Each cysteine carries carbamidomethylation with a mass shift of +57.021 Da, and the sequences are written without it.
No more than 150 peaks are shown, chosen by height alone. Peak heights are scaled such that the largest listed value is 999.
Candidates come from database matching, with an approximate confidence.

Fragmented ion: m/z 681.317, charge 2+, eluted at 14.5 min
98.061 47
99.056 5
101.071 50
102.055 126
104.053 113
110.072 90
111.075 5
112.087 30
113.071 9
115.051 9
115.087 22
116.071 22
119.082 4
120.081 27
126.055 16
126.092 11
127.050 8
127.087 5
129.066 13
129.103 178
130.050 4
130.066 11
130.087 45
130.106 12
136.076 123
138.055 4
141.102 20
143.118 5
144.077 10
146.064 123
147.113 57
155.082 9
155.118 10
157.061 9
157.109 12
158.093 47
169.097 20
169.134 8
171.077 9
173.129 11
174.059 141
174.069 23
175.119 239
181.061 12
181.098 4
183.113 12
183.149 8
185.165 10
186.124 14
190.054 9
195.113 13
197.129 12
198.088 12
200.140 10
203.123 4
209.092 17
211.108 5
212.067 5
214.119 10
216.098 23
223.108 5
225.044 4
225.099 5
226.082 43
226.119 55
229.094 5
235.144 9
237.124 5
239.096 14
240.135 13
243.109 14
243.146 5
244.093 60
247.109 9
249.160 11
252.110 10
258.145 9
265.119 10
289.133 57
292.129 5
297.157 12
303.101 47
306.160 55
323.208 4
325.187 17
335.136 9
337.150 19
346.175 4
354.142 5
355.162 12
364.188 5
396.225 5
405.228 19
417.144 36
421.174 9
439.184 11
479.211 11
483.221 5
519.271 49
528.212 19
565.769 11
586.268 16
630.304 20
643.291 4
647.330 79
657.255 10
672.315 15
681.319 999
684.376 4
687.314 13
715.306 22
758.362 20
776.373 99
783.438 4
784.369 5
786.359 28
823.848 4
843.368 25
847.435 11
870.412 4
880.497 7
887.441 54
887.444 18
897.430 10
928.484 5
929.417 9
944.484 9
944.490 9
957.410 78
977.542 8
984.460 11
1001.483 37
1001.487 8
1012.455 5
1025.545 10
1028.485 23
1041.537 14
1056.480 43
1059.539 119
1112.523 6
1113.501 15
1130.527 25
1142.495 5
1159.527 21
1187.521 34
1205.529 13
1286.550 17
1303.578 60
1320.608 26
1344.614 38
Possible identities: unknown
Measured neutral mass: 1360.619 Da

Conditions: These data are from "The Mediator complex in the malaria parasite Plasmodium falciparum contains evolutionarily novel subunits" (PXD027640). Species sampled: Plasmodium falciparum 3D7. Sample details: strain: 3D7; genotype: PfMed31 HA-tagged; treatment: bait: PfMed31-HA. The peptides result from digestion with trypsin. Measurements were performed with Q Exactive as the instrument.